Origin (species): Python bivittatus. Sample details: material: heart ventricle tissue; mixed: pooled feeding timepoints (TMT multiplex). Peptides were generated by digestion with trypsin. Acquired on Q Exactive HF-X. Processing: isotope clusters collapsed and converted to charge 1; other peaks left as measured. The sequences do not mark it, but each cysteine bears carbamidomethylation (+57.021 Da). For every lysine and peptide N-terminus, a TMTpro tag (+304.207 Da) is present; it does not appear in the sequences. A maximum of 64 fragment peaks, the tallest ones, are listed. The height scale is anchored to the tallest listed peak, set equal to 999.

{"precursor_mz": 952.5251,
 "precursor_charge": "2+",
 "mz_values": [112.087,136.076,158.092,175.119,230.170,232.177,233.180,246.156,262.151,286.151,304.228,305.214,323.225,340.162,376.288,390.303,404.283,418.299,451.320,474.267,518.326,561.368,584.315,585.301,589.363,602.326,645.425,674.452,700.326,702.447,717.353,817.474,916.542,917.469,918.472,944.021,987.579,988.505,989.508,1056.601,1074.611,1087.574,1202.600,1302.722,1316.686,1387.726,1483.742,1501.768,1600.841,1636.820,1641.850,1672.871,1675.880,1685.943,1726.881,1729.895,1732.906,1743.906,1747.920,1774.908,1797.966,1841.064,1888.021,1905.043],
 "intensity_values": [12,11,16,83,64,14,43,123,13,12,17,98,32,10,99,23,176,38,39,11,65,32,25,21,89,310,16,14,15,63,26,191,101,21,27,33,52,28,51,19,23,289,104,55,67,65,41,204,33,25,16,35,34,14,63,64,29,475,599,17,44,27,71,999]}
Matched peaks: y1 +R 175.12, y2 +A 246.16, y4 +VE 474.27, y5 +Q 602.33, y6 +D 717.35, y8 +SL 917.47, y9 +A 988.51, y10 +V 1087.57, y11 +D 1202.60, b1 +V 404.28, b2 +N 518.33, b3 +A 589.36, b4 +L 702.45, b5 +D 817.47, b6 +V 916.54, b7 +A 987.58, b8 +S 1074.61, b10 +LD 1302.72, y1-17 158.09, y5-18 584.32, y5-17 585.30, y6-17 700.33, y14-17 1483.74, b8-18 1056.60, a1 376.29, a3 561.37, a4 674.45, imm(R-17) 112.09, tag ion 305.21
Ranked matches:
* VNALDVASLDQVEAR (confidence 0.99)
Formula: C75[13C]7H139N21[15N]2O28; Calculated mass: 1903.0335 Da; Backbone bonds with an ion: 13 of 14; Species: Python bivittatus; Residues the ladder does not order: V12-E13